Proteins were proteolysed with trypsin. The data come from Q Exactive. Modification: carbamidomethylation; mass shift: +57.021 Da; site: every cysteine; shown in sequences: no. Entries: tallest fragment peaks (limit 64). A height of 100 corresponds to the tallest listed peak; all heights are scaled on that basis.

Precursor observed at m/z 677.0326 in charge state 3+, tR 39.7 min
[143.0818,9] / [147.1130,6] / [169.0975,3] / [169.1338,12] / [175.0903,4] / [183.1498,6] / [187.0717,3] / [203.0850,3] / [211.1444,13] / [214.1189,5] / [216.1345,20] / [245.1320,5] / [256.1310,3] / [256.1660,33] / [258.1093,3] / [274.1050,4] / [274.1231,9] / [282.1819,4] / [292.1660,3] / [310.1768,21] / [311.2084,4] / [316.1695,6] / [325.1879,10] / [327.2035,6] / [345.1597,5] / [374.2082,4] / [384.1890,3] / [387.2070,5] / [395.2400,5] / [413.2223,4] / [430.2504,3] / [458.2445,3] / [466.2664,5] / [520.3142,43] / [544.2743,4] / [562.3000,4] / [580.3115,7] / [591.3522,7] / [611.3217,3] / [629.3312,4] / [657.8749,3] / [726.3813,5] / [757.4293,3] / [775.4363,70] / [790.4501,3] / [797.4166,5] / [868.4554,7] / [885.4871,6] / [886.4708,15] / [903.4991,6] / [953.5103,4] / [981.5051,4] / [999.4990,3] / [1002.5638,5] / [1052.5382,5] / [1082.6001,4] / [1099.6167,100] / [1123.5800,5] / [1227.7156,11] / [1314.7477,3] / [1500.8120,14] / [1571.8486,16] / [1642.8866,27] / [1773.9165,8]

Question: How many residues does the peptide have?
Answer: 20 amino acid residues.

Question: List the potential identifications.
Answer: AALMAAGESKPVQPSAPIYK
Match confidence: firm

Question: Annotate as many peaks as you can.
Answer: {"1099.6167": "y10", "775.4363": "y7", "520.3142": "y4", "256.1660": "b3", "1642.8866": "y16", "310.1768": "y2", "216.1345": "int. SK", "1571.8486": "y15", "886.4708": "y8-NH3", "1500.8120": "y14", "211.1444": "int. PI", "1227.7156": "y11", "325.1879": "int. PVQ", "143.0818": "b2", "274.1231": "int. MAA", "1773.9165": "y17", "591.3522": "y5", "580.3115": "int. PVQPSA", "885.4871": "y8-H2O", "903.4991": "y8", "183.1498": "int. PI-CO", "147.1130": "y1", "316.1695": "int. ALM", "387.2070": "b4", "1002.5638": "y9", "466.2664": "int. PSAPI", "245.1320": "int. LM", "282.1819": "int. API", "1082.6001": "y10-NH3", "274.1050": "int. GES", "175.0903": "int. MA-CO", "374.2082": "int. PIY", "629.3312": "int. PSAPIY", "1314.7477": "y12", "458.2445": "b5", "657.8749": "y12++", "256.1310": "int. PSA", "757.4293": "y7-H2O", "203.0850": "int. MA", "292.1660": "y2-H2O", "187.0717": "int. GE", "258.1093": "int. AGE", "169.0975": "int. AP", "384.1890": "int. QPSA", "430.2504": "a5"}